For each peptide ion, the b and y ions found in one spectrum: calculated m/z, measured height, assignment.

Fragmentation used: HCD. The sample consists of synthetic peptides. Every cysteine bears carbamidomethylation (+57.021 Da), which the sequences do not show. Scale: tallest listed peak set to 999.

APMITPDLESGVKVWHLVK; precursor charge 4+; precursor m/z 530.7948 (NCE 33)
147.113 = 442 y1 | 169.097 = 295 b2
246.181 = 295 y2 | 261.162 = 49 y6 3+
300.138 = 197 b3 | 359.265 = 197 y3
384.901 = 147 y10 3+ | 391.240 = 33 y6 2+
413.222 = 262 b4 | 455.287 = 180 y7 2+
496.324 = 164 y4 | 514.269 = 491 b5
533.332 = 229 y9 2+ | 536.303 = 393 y14 3+
569.986 = 131 y15 3+ | 576.848 = 999 y10 2+
641.369 = 442 y11 2+ | 682.404 = 246 y5
697.911 = 279 y12 2+ | 726.349 = 557 b7
755.425 = 197 y13 2+ | 781.472 = 279 y6
803.951 = 328 y14 2+ | 839.433 = 131 b8
854.475 = 115 y15 2+ | 909.567 = 229 y7
1152.689 = 49 y10

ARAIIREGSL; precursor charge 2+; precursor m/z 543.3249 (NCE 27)
132.102 = 143 y1 | 219.134 = 190 y2
228.146 = 333 b2 | 299.183 = 48 b3
341.230 = 190 b6 2+ | 405.751 = 333 b7 2+
412.267 = 95 b4 | 434.262 = 95 b8 2+
477.778 = 238 b9 2+ | 507.806 = 95 y9 2+
525.351 = 190 b5 | 561.299 = 238 y5
674.383 = 238 y6 | 787.467 = 238 y7
858.504 = 999 y8

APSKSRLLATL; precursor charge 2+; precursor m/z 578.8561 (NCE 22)
132.102 = 60 y1 | 169.097 = 130 b2
233.150 = 210 y2 | 256.129 = 60 b3
304.187 = 90 y3 | 384.224 = 100 b4
427.266 = 370 b8 2+ | 451.295 = 40 y8 2+
462.785 = 519 b9 2+ | 494.811 = 230 y9 2+
513.309 = 999 b10 2+ | 543.338 = 649 y10 2+
627.357 = 50 b6 | 686.456 = 40 y6
740.441 = 50 b7 | 773.488 = 280 y7
853.525 = 210 b8 | 901.583 = 60 y8
924.562 = 220 b9 | 988.615 = 270 y9

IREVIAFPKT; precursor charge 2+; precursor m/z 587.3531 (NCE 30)
120.066 = 30 y1 | 248.160 = 50 y2
270.192 = 10 b2 | 341.716 = 20 b6 2+
345.213 = 380 y3 | 415.250 = 20 b7 2+
463.777 = 10 b8 2+ | 492.282 = 40 y4
498.303 = 20 b4 | 527.824 = 20 b9 2+
563.319 = 20 y5 | 611.388 = 60 b5
682.425 = 250 b6 | 829.493 = 999 b7

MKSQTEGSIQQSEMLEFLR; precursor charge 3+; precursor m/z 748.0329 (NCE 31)
175.119 = 387 y1 | 260.143 = 129 b2
288.203 = 145 y2 | 347.175 = 32 b3
425.192 = 48 b8 2+ | 435.271 = 403 y3
475.233 = 64 b4 | 545.763 = 81 b10 2+
564.314 = 580 y4 | 576.281 = 64 b5
609.793 = 64 b11 2+ | 653.309 = 32 b12 2+
677.398 = 725 y5 | 705.324 = 81 b6
762.345 = 48 b7 | 808.439 = 822 y6
849.377 = 354 b8 | 884.433 = 32 y15 2+
937.481 = 548 y7 | 962.461 = 274 b9
1024.513 = 999 y8 | 1090.520 = 177 b10
1152.572 = 516 y9 | 1280.630 = 113 y10

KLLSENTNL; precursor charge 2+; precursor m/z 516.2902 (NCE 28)
132.102 = 649 y1 | 242.186 = 200 b2
246.145 = 420 y2 | 343.198 = 50 b6 2+
347.193 = 70 y3 | 355.270 = 999 b3
393.721 = 240 b7 2+ | 442.302 = 170 b4
450.743 = 60 b8 2+ | 461.235 = 40 y4
571.345 = 440 b5 | 677.310 = 50 y6
685.388 = 709 b6 | 786.436 = 849 b7
790.394 = 40 y7 | 900.479 = 999 b8

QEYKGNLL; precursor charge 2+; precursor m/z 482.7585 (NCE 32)
132.102 = 999 y1 | 245.186 = 307 y2
258.108 = 128 b2 | 417.211 = 166 b7 2+
421.172 = 77 b3 | 544.345 = 166 y5
606.288 = 38 b5 | 707.409 = 371 y6
720.331 = 77 b6 | 833.415 = 77 b7
836.451 = 64 y7

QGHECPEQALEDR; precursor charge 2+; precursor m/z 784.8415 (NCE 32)
175.119 = 405 y1 | 290.146 = 257 y2
323.146 = 230 b3 | 419.188 = 108 y3
452.189 = 175 b4 | 519.209 = 40 b9 2+
532.273 = 95 y4 | 603.310 = 149 y5
612.219 = 81 b5 | 692.302 = 459 y11 2+
720.812 = 67 y12 2+ | 731.368 = 189 y6
860.411 = 40 y7 | 957.464 = 999 y8
1117.494 = 648 y9 | 1246.537 = 391 y10

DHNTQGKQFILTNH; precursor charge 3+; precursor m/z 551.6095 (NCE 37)
156.077 = 999 y1 | 186.087 = 20 y3 2+
253.093 = 500 b2 | 270.120 = 190 y2
299.171 = 10 y5 2+ | 367.136 = 110 b3
371.167 = 160 y3 | 455.212 = 30 b8 2+
468.184 = 50 b4 | 484.251 = 170 y4
596.242 = 40 b5 | 597.336 = 80 y5
653.264 = 60 b6 | 744.404 = 60 y6
781.359 = 50 b7

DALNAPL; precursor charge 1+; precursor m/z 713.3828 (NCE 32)
187.071 = 220 b2 | 229.155 = 999 y2
300.155 = 290 b3 | 300.192 = 160 y3
414.198 = 300 b4 | 485.235 = 759 b5
582.288 = 20 b6

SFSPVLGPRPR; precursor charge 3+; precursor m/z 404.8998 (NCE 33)
175.119 = 70 y1 | 235.108 = 210 b2
272.172 = 70 y2 | 291.677 = 60 y5 2+
322.140 = 20 b3 | 348.219 = 170 y6 2+
397.753 = 190 y7 2+ | 446.280 = 699 y8 2+
489.796 = 999 y9 2+ | 525.326 = 50 y4
563.330 = 40 y10 2+ | 582.347 = 130 y5
695.431 = 100 y6 | 794.500 = 40 y7